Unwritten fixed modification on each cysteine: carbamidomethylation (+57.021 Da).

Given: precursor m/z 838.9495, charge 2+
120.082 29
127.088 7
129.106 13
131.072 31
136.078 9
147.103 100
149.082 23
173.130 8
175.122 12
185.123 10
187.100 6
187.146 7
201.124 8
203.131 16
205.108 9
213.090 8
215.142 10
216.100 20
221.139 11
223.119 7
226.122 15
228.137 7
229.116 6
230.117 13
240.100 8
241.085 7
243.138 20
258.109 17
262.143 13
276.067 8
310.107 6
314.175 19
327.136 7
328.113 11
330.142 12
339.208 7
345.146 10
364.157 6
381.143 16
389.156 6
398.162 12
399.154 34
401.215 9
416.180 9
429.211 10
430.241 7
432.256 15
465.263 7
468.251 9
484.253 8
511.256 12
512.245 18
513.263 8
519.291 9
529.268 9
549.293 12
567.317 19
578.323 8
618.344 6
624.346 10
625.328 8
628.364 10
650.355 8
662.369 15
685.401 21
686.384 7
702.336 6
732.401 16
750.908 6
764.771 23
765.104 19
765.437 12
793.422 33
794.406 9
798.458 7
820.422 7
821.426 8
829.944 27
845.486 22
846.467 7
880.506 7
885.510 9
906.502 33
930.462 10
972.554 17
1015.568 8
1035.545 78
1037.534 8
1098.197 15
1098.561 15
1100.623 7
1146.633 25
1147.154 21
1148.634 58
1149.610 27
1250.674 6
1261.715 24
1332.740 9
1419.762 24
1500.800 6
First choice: QESALIEIMLCTIR
Match probability: 0.99
Precursor mass error: +12.4 ppm; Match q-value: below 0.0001; Taxon: Homo sapiens; Order taken from the database: Q1-E2, C11-I13
Assigned peaks:
y_8: 1035.545
y_9: 1148.634
b_4-NH3: 399.154
y_7: 906.502
y_6: 793.422
precursor-H2O++: 829.944
y_12: 1419.762
y_10: 1261.715
b_5-NH3: 512.245
b_2: 258.109
y_5: 662.369
a_2: 230.117
b_4-H2O: 398.162
y_1: 175.122
b_5-H2O: 511.256
y_4: 549.293
b_3-NH3: 328.113
b_3: 345.146
b_6-H2O: 624.346
b_4: 416.180
b_5: 529.268
y_11: 1332.740
b_2-H2O: 240.100
b_6-NH3: 625.328
b_3-H2O: 327.136
b_2-NH3: 241.085

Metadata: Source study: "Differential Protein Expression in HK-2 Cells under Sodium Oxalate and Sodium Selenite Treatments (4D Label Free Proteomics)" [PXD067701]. The sample under study is from Homo sapiens. The sample: strain: HK-2; material: cells. Proteolytic enzyme: trypsin. MS/MS on Q Exactive, fragmentation by HCD.